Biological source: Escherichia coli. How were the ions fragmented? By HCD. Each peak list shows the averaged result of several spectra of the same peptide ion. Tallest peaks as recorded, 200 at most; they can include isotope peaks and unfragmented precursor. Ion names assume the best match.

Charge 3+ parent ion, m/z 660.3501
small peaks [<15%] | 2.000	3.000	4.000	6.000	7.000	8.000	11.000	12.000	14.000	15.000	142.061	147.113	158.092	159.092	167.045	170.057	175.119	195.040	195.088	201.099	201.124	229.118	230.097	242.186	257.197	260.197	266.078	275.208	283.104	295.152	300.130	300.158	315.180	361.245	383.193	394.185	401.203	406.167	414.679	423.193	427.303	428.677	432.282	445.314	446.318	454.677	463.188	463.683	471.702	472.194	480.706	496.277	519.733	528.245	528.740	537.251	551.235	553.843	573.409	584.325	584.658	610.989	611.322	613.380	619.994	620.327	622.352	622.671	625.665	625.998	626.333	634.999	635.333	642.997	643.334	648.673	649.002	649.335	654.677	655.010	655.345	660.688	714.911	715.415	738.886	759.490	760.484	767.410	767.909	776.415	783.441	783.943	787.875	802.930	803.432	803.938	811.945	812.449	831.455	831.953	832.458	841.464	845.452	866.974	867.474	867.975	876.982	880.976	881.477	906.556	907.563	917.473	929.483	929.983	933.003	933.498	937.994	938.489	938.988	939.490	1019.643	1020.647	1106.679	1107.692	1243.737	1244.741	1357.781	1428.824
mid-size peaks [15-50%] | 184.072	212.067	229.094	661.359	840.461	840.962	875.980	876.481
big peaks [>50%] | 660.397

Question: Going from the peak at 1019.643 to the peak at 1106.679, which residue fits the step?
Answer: The gap is 87.036, which matches serine (S), residue mass 87.032.

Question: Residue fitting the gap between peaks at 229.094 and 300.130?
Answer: The gap amounts to 71.036; the matching residue is alanine (A) at residue mass 71.037.

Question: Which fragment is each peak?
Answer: 147.11 y1 | 275.21 y2 | 445.31 y4 | 573.41 y5 | 759.49 y6 | 906.56 y7 | 1019.64 y8 | 1106.68 y9 | 553.84 y9²⁺ | 1243.74 y10 | 1357.78 y11 | 1428.82 y12 | 714.91 y12²⁺ | 783.44 y13²⁺ | 811.95 y14²⁺ | 840.46 y15²⁺ | 875.98 y16²⁺ | 584.33 y16³⁺ | 933.00 y17²⁺ | 229.09 b2 | 300.13 b3 | 551.24 b6 | 480.71 b10²⁺ | 537.25 b11²⁺ | 257.20 y2-H2O | 427.30 y4-H2O | 831.46 y15-H2O²⁺ | 831.95 y15-NH3²⁺ | 866.97 y16-H2O²⁺ | 867.47 y16-NH3²⁺ | 212.07 b2-NH3 | 283.10 b3-NH3 | 428.68 b9-NH3²⁺ | 471.70 b10-H2O²⁺ | 472.19 b10-NH3²⁺ | 528.25 b11-H2O²⁺ | 528.74 b11-NH3²⁺ | 787.88 b15-NH3²⁺ | 201.10 a2 | 654.68 prec-NH3³⁺ | 195.09 internal GH | 201.12 internal SL | 242.19 internal LK | 315.18 internal WK | 159.09 W immonium | 230.10 b2 iso1 | 446.32 y4 iso1 | 584.66 y16³⁺ iso1 | 655.01 prec-NH3³⁺ iso1 | 655.35 prec-NH3³⁺ iso2 | 715.42 y12²⁺ iso1 | 760.48 y6 iso1 | 783.94 y13²⁺ iso1 | 812.45 y14²⁺ iso1 | 832.46 y15-NH3²⁺ iso1 | 840.96 y15²⁺ iso1 | 841.46 y15²⁺ iso2 | 867.98 y16-NH3²⁺ iso1 | 876.48 y16²⁺ iso1 | 876.98 y16²⁺ iso2 | 907.56 y7 iso1 | 933.50 y17²⁺ iso1 | 1020.65 y8 iso1 | 1107.69 y9 iso1 | 1244.74 y10 iso1

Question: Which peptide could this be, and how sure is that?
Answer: NNAGGHANHSLFWKGLKK
Estimated confidence: 99%